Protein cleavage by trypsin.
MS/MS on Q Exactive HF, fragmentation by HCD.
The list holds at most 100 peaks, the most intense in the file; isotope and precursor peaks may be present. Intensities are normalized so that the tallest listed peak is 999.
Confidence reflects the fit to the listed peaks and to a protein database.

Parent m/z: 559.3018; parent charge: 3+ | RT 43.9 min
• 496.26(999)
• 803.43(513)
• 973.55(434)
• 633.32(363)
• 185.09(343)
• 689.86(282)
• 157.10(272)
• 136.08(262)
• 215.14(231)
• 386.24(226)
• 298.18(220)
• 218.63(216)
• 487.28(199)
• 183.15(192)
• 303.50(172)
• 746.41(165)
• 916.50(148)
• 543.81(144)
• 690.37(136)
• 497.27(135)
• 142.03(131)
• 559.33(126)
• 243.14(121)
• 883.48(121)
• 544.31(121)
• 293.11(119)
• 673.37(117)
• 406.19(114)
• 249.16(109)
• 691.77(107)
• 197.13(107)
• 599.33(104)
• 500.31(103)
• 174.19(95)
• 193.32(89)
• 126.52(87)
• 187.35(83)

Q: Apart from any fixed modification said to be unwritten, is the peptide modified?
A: Negative.

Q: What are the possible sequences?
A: SPIYELGLGLHPHSR
Reliability: high, 99%

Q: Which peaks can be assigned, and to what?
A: immonium Y 136.08, a2 157.10, b2 185.09, int. EL-CO 215.14, int. EL 243.14, int. YE 293.11, b3 298.18, y4 496.26, y4 M+1 497.27, y10(2+) 543.81, y10(2+) M+1 544.31, y11-H2O(2+) 599.33, y5 633.32, y12(2+) 689.86, y12(2+) M+1 690.37, y6 746.41, y7 803.43, y8 916.50

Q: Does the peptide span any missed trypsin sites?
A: None.